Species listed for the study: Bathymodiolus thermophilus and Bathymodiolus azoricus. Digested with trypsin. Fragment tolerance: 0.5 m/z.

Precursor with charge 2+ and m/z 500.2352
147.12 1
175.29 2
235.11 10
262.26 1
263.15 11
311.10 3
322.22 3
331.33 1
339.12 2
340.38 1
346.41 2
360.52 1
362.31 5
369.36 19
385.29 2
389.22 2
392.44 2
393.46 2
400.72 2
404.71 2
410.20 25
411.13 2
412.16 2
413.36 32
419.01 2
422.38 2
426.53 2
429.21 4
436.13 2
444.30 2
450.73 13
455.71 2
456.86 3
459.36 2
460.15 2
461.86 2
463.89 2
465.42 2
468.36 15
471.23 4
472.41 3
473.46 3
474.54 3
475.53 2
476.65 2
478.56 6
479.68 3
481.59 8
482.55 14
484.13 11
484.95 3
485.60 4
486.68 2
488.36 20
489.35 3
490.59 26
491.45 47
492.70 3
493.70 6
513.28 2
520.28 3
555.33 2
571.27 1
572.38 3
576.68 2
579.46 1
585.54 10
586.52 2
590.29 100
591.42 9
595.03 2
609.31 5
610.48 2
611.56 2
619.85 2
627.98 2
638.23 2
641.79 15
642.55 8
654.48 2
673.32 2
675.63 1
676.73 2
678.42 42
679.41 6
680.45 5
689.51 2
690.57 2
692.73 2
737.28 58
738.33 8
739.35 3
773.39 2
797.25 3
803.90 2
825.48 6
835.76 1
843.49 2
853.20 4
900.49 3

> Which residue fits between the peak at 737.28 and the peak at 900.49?
Observed difference: 163.21. Matching residue: tyrosine (Y). Residue mass: 163.06.

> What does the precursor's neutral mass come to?
998.456 Da; that is (m/z − 1.00728) times 2.

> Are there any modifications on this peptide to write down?
Yes. The peptide carries the following: oxidation on M3.

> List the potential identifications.
VYM[Oxidation]PMTNK, 99%

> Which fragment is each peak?
362.31 = y3 | 590.29 = y5 | 737.28 = y6 | 369.36 = y6^2 | 900.49 = y7 | 450.73 = y7^2 | 263.15 = b2 | 410.20 = b3 | 638.23 = b5 | 739.35 = b6 | 572.38 = y5-18 | 235.11 = a2 | 491.45 = parent-18^2 | 411.13 = b3 isotope | 591.42 = y5 isotope | 738.33 = y6 isotope

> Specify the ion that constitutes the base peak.
You are looking at y5 at m/z 590.29, which corresponds to the last 5 residues (PMTNK), charge 1+.